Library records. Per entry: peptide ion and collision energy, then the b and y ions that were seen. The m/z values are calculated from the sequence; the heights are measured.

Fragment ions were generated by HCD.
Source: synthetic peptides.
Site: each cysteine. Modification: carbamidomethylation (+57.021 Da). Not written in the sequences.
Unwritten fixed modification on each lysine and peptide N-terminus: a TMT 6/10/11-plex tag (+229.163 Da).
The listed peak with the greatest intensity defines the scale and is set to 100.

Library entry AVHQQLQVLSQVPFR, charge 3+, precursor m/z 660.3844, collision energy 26
'175.119','4' = y1
'269.171','3' = b3²⁺
'301.207','4' = b1
'333.200','26' = b4²⁺
'397.230','90' = b5²⁺
'400.276','8' = b2
'419.240','26' = y3
'453.772','65' = b6²⁺
'517.801','100' = b7²⁺
'518.309','53' = y4
'537.335','27' = b3
'567.335','72' = b8²⁺
'593.851','1' = y10²⁺
'623.877','23' = b9²⁺
'646.367','19' = y5
'657.880','1' = y11²⁺
'665.393','11' = b4
'667.393','6' = b10²⁺
'721.909','2' = y12²⁺
'731.422','7' = b11²⁺
'733.399','41' = y6
'780.957','10' = b12²⁺
'790.439','2' = y13²⁺
'793.452','6' = b5
'829.483','3' = b13²⁺
'846.483','47' = y7
'906.536','5' = b6
'945.552','30' = y8
'1034.594','2' = b7
'1073.610','30' = y9
'1186.694','13' = y10
'1314.753','3' = y11

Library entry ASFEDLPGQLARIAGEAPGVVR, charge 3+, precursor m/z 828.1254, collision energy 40
'175.119','51' = y1
'274.187','4' = y2
'301.207','22' = b1
'388.239','15' = b2
'430.277','2' = y4
'527.330','15' = y5
'535.308','10' = b3
'562.830','1' = y11²⁺
'598.367','33' = y6
'654.891','2' = y13²⁺
'664.350','12' = b4
'718.920','2' = y14²⁺
'727.410','3' = y7
'747.431','3' = y15²⁺
'757.912','5' = b12²⁺
'779.377','100' = b5
'784.431','16' = y8
'795.957','19' = y16²⁺
'814.454','2' = b13²⁺
'849.972','2' = b14²⁺
'852.499','76' = y17²⁺
'855.468','27' = y9
'878.483','3' = b15²⁺
'892.461','43' = b6
'910.013','8' = y18²⁺
'943.004','21' = b16²⁺
'968.552','22' = y10
'974.534','5' = y19²⁺
'978.523','14' = b17²⁺
'989.514','1' = b7
'1027.049','2' = b18²⁺
'1046.536','6' = b8
'1048.068','4' = y20²⁺
'1055.560','17' = b19²⁺
'1091.584','17' = y21²⁺
'1105.094','3' = b20²⁺
'1154.629','10' = b21²⁺
'1174.594','6' = b9
'1195.691','1' = y12
'1287.678','2' = b10
'1358.715','1' = b11

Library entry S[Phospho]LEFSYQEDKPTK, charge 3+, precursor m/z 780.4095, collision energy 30
'376.276','8' = y1
'397.169','11' = b1
'466.321','100' = y4²⁺
'477.323','2' = y2
'523.834','9' = y5²⁺
'574.376','26' = y3
'588.355','6' = y6²⁺
'639.295','6' = b3
'652.385','6' = y7²⁺
'733.916','5' = y8²⁺
'777.432','8' = y9²⁺
'786.364','3' = b4
'850.967','10' = y10²⁺
'883.426','4' = b10²⁺
'915.488','5' = y11²⁺
'931.634','4' = y4
'972.030','8' = y12²⁺
'1046.661','1' = y5
'1175.704','1' = y6
'1293.560','1' = b8
'1408.587','5' = b9

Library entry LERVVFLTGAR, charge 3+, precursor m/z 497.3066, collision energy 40
'175.119','100' = y1
'246.156','5' = y2
'259.158','2' = y5²⁺
'303.178','25' = y3
'314.703','83' = b3²⁺
'343.254','29' = b1
'364.237','10' = b4²⁺
'404.225','76' = y4
'413.771','21' = b5²⁺
'472.297','33' = b2
'487.305','56' = b6²⁺
'509.811','34' = y9²⁺
'517.309','70' = y5
'543.847','34' = b7²⁺
'574.333','11' = y10²⁺
'594.371','24' = b8²⁺
'622.882','78' = b9²⁺
'628.398','2' = b3
'658.400','36' = b10²⁺
'664.378','94' = y6
'763.446','40' = y7
'826.535','2' = b5
'862.515','24' = y8
'973.603','2' = b6
'1086.687','2' = b7

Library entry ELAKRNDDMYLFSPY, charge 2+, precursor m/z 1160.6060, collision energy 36
'182.081','4' = y1
'279.134','68' = y2
'359.213','11' = b1
'366.166','12' = y3
'472.297','8' = b2
'543.334','3' = b3
'643.385','43' = b7²⁺
'700.899','100' = b8²⁺
'766.419','19' = b9²⁺
'847.950','41' = b10²⁺
'900.592','3' = b4
'904.492','35' = b11²⁺
'978.027','17' = b12²⁺
'1021.543','11' = b13²⁺
'1285.763','3' = b7
'1400.790','5' = b8

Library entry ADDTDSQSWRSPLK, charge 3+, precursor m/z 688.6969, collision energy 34
'293.710','7' = y3²⁺
'301.207','11' = b1
'337.226','2' = y4²⁺
'376.276','27' = y1
'415.276','3' = y5²⁺
'416.234','25' = b2
'489.360','7' = y2
'508.316','5' = y6²⁺
'531.261','38' = b3
'551.832','3' = y7²⁺
'586.413','36' = y3
'615.861','3' = y8²⁺
'632.309','5' = b4
'659.377','100' = y9²⁺
'673.445','35' = y4
'696.323','17' = b10²⁺
'716.891','3' = y10²⁺
'739.839','4' = b11²⁺
'747.336','46' = b5
'767.415','23' = y11²⁺
'824.928','11' = y12²⁺
'834.368','5' = b6
'844.908','3' = b13²⁺
'882.442','5' = y13²⁺
'962.426','5' = b7
'1049.458','5' = b8

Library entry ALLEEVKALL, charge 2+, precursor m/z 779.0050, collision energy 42
'301.207','100' = b1
'414.291','95' = b2
'527.375','57' = b3
'621.397','60' = b7²⁺
'656.418','55' = b4
'656.916','44' = b8²⁺
'673.481','35' = y4
'713.458','21' = b9²⁺
'772.549','18' = y5
'785.461','91' = b5
'884.529','48' = b6
'1030.635','23' = y7
'1143.719','14' = y8
'1256.803','11' = y9

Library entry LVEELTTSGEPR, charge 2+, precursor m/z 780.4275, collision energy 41
'175.119','31' = y1
'272.172','100' = y2
'343.254','45' = b1
'401.214','1' = y3
'442.323','21' = b2
'458.236','3' = y4
'545.268','5' = y5
'571.365','24' = b3
'646.315','4' = y6
'700.408','41' = b4
'747.363','5' = y7
'813.492','18' = b5
'860.447','9' = y8
'914.540','7' = b6
'989.490','7' = y9
'1015.587','2' = b7
'1102.619','1' = b8
'1118.532','7' = y10
'1159.641','2' = b9
'1217.601','9' = y11
'1288.683','2' = b10